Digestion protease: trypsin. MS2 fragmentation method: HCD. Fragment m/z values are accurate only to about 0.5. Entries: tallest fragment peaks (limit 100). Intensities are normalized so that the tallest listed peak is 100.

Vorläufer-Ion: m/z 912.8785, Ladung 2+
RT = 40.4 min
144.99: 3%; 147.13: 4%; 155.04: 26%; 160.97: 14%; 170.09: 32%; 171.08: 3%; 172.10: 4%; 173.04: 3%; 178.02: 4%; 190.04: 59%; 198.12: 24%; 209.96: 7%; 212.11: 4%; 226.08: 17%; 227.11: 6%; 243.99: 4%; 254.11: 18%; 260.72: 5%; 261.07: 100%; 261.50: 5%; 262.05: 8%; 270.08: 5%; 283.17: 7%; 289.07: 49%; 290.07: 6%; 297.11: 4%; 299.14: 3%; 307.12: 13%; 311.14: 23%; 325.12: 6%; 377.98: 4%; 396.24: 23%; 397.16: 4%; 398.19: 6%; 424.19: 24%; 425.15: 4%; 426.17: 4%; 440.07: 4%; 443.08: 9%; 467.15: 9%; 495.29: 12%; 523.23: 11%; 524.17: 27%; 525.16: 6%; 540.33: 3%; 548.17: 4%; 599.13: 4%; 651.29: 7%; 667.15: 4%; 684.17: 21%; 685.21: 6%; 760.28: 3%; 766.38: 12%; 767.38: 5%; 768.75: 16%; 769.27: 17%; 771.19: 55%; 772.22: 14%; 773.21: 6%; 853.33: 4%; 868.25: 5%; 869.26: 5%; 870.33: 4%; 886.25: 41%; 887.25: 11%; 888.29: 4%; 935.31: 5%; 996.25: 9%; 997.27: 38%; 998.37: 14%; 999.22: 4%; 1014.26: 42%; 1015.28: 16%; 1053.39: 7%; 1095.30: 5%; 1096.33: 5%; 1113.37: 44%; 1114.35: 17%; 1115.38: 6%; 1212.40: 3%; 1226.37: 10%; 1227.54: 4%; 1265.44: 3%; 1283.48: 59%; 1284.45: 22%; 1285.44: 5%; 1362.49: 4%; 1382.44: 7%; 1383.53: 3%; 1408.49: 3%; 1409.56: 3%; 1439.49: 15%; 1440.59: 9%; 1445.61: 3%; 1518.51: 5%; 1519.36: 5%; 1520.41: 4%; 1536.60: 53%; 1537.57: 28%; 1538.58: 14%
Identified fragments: 147.13 (y(1)), 307.12 (y(2)), 467.15 (y(3)), 684.17 (y(5)), 771.19 (y(6)), 886.25 (y(7)), 1014.26 (y(8)), 1113.37 (y(9)), 1226.37 (y(10)), 1283.48 (y(11)), 1439.49 (y(13)), 1536.60 (y(14)), 769.27 (y(14)++), 289.07 (b(2)), 443.08 (b(4)), 599.13 (b(6)), 667.15 (y(5)-NH3), 868.25 (y(7)-H2O), 996.25 (y(8)-H2O), 997.27 (y(8)-NH3), 1095.30 (y(9)-H2O), 1096.33 (y(9)-NH3), 1265.44 (y(11)-H2O), 190.04 (a(1)), 261.07 (a(2)), 524.17 (y(4) or b(5)-H2O), 685.21 (y(5) iso1), 772.22 (y(6) iso1), 887.25 (y(7) iso1), 998.37 (y(8)-NH3 iso1), 1015.28 (y(8) iso1), 1114.35 (y(9) iso1), 1227.54 (y(10) iso1), 1284.45 (y(11) iso1), 1440.59 (y(13) iso1), 1537.57 (y(14) iso1)
Shortlist:
  (cam)-C(cam)APGVGLVQDSC(cam)GC(cam)C(cam)K	possible
Observed mass: 1823.742 Da